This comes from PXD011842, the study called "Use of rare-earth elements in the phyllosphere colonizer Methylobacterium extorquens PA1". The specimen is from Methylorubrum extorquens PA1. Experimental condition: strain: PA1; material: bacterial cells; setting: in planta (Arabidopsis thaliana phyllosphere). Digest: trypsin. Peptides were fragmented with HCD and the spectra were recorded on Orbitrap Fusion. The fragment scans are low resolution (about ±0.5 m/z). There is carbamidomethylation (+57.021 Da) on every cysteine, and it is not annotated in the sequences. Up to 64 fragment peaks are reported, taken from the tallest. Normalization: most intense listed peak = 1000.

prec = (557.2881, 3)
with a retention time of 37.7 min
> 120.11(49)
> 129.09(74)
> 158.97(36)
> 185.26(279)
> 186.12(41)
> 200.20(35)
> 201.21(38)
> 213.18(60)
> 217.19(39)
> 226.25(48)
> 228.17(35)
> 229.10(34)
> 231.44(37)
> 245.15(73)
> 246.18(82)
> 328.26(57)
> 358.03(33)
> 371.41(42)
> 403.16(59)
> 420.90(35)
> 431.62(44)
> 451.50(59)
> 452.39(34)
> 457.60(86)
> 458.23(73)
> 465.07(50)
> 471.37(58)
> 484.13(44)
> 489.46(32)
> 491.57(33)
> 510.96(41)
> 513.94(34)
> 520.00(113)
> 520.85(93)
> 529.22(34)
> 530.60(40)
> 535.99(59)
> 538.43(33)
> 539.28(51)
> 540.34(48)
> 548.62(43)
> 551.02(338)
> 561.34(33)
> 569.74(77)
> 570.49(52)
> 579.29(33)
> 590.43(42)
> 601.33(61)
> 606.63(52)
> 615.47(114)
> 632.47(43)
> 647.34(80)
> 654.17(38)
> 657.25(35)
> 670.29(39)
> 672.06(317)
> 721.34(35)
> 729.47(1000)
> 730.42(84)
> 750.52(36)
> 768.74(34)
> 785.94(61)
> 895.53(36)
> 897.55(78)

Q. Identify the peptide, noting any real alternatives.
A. {"VIDLEGEPTDAAQRR": 0.99}

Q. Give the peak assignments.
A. a2 at 185.26; b2 at 213.18; b3 at 328.26; y8²⁺ at 457.60; y10²⁺ at 551.02; b5 at 570.49; y5 at 601.33; y11²⁺ at 615.47; y12²⁺ at 672.06; y13²⁺ at 729.47; y14²⁺ at 785.94

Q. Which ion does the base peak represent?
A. m/z 729.47 is y13²⁺: the last 13 residues (DLEGEPTDAAQRR), charge 2+.